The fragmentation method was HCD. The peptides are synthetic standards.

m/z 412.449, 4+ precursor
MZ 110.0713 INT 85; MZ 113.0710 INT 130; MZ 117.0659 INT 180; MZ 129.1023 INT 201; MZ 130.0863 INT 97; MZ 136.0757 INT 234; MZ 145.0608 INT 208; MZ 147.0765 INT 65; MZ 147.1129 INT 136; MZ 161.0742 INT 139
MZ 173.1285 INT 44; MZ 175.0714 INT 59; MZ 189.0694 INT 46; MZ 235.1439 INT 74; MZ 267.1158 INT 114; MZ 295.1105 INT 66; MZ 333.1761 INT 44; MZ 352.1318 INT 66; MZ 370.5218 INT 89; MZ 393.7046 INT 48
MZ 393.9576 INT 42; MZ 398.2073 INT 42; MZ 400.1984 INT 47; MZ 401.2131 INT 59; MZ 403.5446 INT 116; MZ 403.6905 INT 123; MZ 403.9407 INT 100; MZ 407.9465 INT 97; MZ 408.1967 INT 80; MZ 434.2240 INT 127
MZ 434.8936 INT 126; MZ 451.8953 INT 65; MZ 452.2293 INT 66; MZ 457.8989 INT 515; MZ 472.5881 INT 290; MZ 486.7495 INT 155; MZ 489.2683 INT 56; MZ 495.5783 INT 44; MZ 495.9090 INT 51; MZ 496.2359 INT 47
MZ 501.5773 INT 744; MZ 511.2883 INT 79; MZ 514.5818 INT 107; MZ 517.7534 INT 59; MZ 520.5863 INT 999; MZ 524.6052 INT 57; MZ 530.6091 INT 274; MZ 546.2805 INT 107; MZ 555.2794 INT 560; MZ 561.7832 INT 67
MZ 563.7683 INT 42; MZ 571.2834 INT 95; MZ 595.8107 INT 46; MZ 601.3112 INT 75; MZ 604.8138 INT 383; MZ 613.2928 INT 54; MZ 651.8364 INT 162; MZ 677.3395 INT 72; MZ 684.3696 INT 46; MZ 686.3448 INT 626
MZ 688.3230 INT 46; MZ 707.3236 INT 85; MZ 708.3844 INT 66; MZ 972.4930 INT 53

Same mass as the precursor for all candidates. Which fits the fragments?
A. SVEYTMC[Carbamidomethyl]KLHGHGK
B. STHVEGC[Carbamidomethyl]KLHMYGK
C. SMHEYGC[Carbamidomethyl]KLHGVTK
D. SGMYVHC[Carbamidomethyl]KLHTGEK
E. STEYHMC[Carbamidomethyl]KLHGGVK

SGMYVHC[Carbamidomethyl]KLHTGEK (D). The b and y ion matches total 3 for A, 3 for B, 2 for C, 16 for D and 2 for E.

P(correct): 99%
Matched peaks: y1 +K at 147.1129; y3 +GE at 333.1761; y4 +T at 434.2240; y5 +H at 571.2834; y6 +L at 684.3696; y8 +C[Carbamidomethyl]K at 972.4930; y8++ at 486.7495; y9++ +H at 555.2794; y9+++ at 370.5218; y10++ +V at 604.8138; y10+++ at 403.5446; y11++ +Y at 686.3448; y11+++ at 457.8989; y12+++ +M at 501.5773; y13+++ +G at 520.5863; b2 +SG at 145.0608; y1-H2O at 129.1023; y1-NH3 at 130.0863; y10-H2O++ at 595.8107; y11-H2O++ at 677.3395; a2 at 117.0659; parent-H2O++++ at 407.9465; parent-NH3++++ at 408.1967; internal GM-CO at 161.0742; internal GM at 189.0694; internal MY-CO at 267.1158; internal MY at 295.1105; internal GMY at 352.1318; internal YVH at 400.1984; H immonium at 110.0713; Y immonium at 136.0757